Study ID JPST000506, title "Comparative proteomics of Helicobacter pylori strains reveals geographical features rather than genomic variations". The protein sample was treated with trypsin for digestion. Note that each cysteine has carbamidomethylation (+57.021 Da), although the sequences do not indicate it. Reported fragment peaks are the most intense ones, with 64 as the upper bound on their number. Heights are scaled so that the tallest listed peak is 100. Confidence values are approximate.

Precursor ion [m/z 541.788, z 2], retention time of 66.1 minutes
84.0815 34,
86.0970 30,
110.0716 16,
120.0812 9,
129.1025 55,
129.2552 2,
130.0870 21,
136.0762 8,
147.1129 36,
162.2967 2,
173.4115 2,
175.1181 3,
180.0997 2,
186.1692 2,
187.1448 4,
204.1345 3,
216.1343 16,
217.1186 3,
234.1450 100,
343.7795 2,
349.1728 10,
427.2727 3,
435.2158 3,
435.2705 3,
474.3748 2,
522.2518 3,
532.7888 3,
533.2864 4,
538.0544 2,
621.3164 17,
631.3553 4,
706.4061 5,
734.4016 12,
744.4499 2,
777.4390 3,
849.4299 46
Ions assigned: 147.11 [y1+ +K], 234.15 [y2+ +S], 349.17 [y3+ +D], 435.22 [b3+ +RFM], 522.25 [b4+ +S], 621.32 [b5+ +V], 734.40 [b6+ +L], 849.43 [b7+ +D], 129.10 [y1-H2O+], 130.09 [y1-NH3+], 216.13 [y2-H2O+], 217.12 [y2-NH3+], 706.41 [a6+], 84.08 [Imm-K-NH3], 86.10 [Imm-L/I], 120.08 [Imm-F]
Match: RFMSVLDSK (confidence 99%)
Elemental formula: C47H79N13O14S; Calculated monoisotopic mass: 1081.5590 Da; Share of listed intensity explained: 85%; Bonds covered: 6 of 8; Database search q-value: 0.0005; Source protein: Large ribosomal subunit protein uL2 (rplB, P56030); Protein positions: 14-22; Protein's organism: Helicobacter pylori; Residues whose order the peaks leave open: R1-M3